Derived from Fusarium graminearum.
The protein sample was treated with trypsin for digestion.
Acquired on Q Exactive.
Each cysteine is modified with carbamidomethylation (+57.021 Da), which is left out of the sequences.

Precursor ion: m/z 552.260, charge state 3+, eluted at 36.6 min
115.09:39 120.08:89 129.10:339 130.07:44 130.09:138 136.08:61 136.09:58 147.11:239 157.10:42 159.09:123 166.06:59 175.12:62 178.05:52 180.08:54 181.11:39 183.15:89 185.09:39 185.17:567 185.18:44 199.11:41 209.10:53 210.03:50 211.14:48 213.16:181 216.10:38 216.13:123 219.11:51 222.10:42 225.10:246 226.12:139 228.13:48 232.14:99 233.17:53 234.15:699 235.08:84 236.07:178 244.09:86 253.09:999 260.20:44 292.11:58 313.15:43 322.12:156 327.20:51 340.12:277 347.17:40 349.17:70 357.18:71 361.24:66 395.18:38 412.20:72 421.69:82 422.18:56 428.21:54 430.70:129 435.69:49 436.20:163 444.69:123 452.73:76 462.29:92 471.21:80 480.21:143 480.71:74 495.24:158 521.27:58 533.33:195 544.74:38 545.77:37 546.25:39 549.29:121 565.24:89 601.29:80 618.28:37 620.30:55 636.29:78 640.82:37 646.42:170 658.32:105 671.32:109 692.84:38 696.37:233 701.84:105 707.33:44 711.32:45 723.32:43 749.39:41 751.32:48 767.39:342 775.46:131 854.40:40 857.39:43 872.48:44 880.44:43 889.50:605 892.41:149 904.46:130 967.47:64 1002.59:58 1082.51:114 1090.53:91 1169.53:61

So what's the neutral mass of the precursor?
The expression (m/z − 1.00728) × 3 evaluates to 1653.758 Da.

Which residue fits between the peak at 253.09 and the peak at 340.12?
A residue mass of 87.03, that of serine (S), matches the observed gap of 87.03.

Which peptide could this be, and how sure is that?
DHSPQWHAFLSDSK
Conf.: 0.99

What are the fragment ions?
120.08	imm. F
129.10	y1-H2O
130.09	y1-NH3
147.11	y1
157.10	internal SP-CO
159.09	imm. W
181.11	internal HA-CO
185.09	internal SP
209.10	internal HA
216.13	y2-H2O
219.11	internal AF
225.10	a2
226.12	internal PQ
234.15	y2
235.08	b2-H2O
253.09	b2
313.15	internal SPQ
322.12	b3-H2O
340.12	b3
349.17	y3
395.18	internal WHA
412.20	internal PQW
435.69	b7-H2O^2
436.20	y4
444.69	b7^2
452.73	y8^2
471.21	b8-H2O^2
480.21	b8^2
544.74	b9-H2O^2
545.77	y9^2
546.25	p-H2O^3
549.29	y5
565.24	b5
620.30	internal PQWHA
658.32	y11^2
692.84	y12-H2O^2
701.84	y12^2
711.32	b12^2
723.32	a6
749.39	y7-H2O
751.32	b6
767.39	y7
904.46	y8
1090.53	y9

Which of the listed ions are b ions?
b2, b3, b5, b6, b7, b8 and b12.